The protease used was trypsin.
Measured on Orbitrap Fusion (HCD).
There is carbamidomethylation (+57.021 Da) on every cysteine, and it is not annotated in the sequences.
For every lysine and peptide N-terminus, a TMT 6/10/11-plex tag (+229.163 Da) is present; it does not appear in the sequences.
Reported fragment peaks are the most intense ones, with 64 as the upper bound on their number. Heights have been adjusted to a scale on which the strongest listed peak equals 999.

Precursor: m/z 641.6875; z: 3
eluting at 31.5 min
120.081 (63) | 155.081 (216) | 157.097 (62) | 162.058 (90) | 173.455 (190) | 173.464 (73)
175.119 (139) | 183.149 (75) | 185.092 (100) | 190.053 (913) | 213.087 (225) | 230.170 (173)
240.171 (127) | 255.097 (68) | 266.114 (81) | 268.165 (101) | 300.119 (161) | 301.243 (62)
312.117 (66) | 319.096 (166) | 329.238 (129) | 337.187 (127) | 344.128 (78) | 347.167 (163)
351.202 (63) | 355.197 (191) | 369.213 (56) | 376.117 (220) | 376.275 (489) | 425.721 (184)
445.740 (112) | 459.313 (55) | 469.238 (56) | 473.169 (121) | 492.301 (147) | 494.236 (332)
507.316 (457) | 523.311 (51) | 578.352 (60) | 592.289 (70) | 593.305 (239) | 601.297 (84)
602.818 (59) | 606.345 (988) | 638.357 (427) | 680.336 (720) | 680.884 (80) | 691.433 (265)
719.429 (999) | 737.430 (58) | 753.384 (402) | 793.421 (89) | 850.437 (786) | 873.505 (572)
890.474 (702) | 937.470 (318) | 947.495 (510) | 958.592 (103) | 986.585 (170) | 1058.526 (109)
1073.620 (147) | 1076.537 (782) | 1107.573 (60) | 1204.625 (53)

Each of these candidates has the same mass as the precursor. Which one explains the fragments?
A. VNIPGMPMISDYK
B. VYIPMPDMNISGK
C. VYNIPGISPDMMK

The answer is C, VYNIPGISPDMMK. The b and y ions that match come to 2 for A, 3 for B and 18 for C.

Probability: 0.99
What each peak is: 719.429 (b4), 606.345 (b3), 850.437 (y5), 873.505 (b6), 376.275 (y1), 507.316 (y2), 638.357 (y3), 753.384 (y4), 937.470 (y6), 691.433 (a4), 213.087 (PD internal), 155.081 (PG internal), 355.197 (PGIS internal), 425.721 (y5 2+), 230.170 (intact tag), 986.585 (b7), 300.119 (SPD internal), 1073.620 (b8), 492.301 (b2), 329.238 (b1), 958.592 (a7), 268.165 (IPG internal), 185.092 (SP internal), 344.128 (PDM internal), 301.243 (a1), 157.097 (SP-CO internal), 578.352 (a3), 1107.573 (y8), 602.818 (y9 2+), 469.238 (y6 2+), 1204.625 (y9)